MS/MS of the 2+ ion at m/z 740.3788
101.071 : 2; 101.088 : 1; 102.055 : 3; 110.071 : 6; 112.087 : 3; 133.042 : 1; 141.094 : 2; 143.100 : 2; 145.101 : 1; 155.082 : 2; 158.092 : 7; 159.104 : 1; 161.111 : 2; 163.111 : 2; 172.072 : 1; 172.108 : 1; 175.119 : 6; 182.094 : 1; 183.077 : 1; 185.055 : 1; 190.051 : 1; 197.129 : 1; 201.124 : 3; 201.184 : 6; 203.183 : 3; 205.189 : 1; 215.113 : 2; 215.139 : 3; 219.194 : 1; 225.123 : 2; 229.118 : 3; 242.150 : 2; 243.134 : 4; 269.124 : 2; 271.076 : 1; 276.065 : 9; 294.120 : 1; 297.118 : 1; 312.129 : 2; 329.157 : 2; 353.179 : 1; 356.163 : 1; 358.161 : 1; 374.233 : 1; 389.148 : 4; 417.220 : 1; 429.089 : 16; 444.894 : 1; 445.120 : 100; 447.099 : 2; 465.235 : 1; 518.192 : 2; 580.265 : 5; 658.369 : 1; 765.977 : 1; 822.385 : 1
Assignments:
- Q immonium, 101.071
- E immonium, 102.055
- R-NH3 immonium, 112.087
- C(cam) immonium, 133.042
- y1-NH3, 158.092
- y1, 175.119
- y2-NH3, 215.113
- y3-NH3, 329.157
- y4, 417.220
- b1, 465.235
- b2, 580.265
- y6, 658.369
- b4, 822.385
First choice: (itraq8)-C(cam)DLEIQANGR (0.90)
Modified residues: an iTRAQ 8-plex tag on the N-terminus and carbamidomethylation on C1
Elemental formula: C53[13C]7H102N19[15N]O21S
Matched intensity: 15%
Bond coverage: 5 of 9
Measured neutral mass: 1478.743 Da

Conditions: The sample derives from Rattus rattus. The sample: material: INS-1E insulinoma cells; strain: INS-1E. Cleaved with trypsin. Peptides were fragmented with HCD and the spectra were recorded on LTQ Orbitrap Velos.